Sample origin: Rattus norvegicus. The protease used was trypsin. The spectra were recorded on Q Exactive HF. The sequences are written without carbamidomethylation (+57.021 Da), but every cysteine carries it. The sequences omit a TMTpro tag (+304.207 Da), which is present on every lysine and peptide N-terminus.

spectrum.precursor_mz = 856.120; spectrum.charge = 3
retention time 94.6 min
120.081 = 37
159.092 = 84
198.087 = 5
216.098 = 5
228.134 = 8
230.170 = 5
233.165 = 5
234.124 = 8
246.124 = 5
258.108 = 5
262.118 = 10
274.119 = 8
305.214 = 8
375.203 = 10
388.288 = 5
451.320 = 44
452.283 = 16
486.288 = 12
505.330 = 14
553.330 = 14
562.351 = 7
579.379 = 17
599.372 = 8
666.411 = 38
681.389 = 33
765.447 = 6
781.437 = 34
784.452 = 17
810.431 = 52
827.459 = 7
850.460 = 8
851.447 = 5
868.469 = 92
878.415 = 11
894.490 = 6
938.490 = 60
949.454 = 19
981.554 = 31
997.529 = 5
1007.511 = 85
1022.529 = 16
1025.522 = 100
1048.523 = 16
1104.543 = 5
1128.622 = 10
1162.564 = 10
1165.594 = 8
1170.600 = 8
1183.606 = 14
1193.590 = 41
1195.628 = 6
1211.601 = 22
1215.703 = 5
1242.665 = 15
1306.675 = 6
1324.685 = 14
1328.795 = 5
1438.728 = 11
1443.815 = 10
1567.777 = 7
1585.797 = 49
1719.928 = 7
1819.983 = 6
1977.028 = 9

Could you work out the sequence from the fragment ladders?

A precursor at m/z 856.120 with charge 3+ means a neutral mass of 2565.338 Da.

Stepping through the y ions from the C-terminus, beginning from water plus a proton (19.018):
y1 451.320: +432.302 = K(+304.21)
y2 579.379: +128.059 = Q
y3 666.411: +87.032 = S
y4 781.437: +115.026 = D
y5 868.469: +87.032 = S
y6 981.554: +113.085 = L/I
y7 1128.622: +147.068 = F
y8 1242.665: +114.043 = N
Spacing between the final y ion and MH+: 1323.68 = a gap (residues unknown)

b series read N-terminus first; origin at a proton (1.007):
b1 452.283: +451.276 = F with the terminal +304.21
b2 553.330: +101.047 = T
b3 681.389: +128.059 = Q
b4 810.431: +129.042 = E
b5 938.490: +128.059 = Q
b6 1025.522: +87.032 = S
b7 1211.601: +186.079 = W
b8 1324.685: +113.084 = L/I
b9 1438.728: +114.043 = N
b10 1585.797: +147.069 = F

FTQEQSWLNFISDSQK, calculated mass 2565.336 Da, is the peptide that was matched. These steps cannot tell L from I.

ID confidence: near certain
Fragment assignments:
ion	m/z
imm. F	120.081
imm. W	159.092
int(QS-H2O)	198.087
int(QS)	216.098
int(LN)	228.134
int(NF-CO)	234.124
int(SW-CO)	246.124
int(QE)	258.108
int(NF)	262.118
int(SW)	274.119
whole tag	305.214
int(LNF)	375.203
y1	451.320
b1	452.283
b2	553.330
y2-NH3	562.351
y2	579.379
y3	666.411
b3	681.389
y4	781.437
b4	810.431
y5-NH3	851.447
y5	868.469
b5	938.490
y6	981.554
a6	997.529
y14^2	1007.511
b6	1025.522
y7	1128.622
a7	1183.606
b7-H2O	1193.590
b7	1211.601
y8	1242.665
b8-H2O	1306.675
b8	1324.685
b9	1438.728
b10-H2O	1567.777
b10	1585.797